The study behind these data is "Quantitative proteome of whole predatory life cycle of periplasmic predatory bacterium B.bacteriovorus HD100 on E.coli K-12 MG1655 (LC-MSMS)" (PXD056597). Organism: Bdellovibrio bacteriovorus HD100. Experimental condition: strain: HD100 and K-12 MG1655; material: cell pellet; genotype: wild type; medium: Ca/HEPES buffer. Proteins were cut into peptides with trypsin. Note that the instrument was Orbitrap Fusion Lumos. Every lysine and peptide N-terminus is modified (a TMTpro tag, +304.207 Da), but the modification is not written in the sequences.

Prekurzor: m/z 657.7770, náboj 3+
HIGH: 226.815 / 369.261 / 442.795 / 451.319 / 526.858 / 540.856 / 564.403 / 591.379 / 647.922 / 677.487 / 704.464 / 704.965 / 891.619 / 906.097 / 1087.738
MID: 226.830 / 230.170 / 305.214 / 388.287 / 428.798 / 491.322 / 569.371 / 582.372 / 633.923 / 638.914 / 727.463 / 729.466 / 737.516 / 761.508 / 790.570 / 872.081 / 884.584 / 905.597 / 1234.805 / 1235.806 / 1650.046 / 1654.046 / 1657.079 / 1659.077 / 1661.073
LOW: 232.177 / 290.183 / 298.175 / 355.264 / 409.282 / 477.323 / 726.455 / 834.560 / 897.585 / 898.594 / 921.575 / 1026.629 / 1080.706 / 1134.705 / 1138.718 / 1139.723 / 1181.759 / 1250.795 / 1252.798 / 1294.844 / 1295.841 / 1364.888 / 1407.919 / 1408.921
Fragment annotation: 451.32 (y1), 564.40 (y2), 677.49 (y3), 790.57 (y4), 891.62 (y5), 1087.74 (y7), 1234.81 (y8), 737.52 (b1), 369.26 (b1 2+), 884.58 (b2), 442.80 (b2 2+), 491.32 (b3 2+), 1080.71 (b4), 540.86 (b4 2+), 1181.76 (b5), 591.38 (b5 2+), 1294.84 (b6), 647.92 (b6 2+), 1407.92 (b7), 704.46 (b7 2+), 582.37 (b5-H2O 2+), 638.91 (b6-H2O 2+), 298.18 (int. PVT), 305.21 (intact tag), 704.97 (b7 2+ M+1), 1235.81 (y8 M+1), 1295.84 (b6 M+1), 1408.92 (b7 M+1)
Best candidate: KFPVTILLK
Confidence: 99%
Runners-up: n/a
Modifications: only the fixed ones
Chemical formula: C77[13C]21H166N14[15N]6O20
Theoretical neutral mass: 1970.3114 Da
Matched intensity: 66%
Cleavages seen: 8 of 8
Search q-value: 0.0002
Organism: Bdellovibrio bacteriovorus
Residues whose order the peaks leave open: none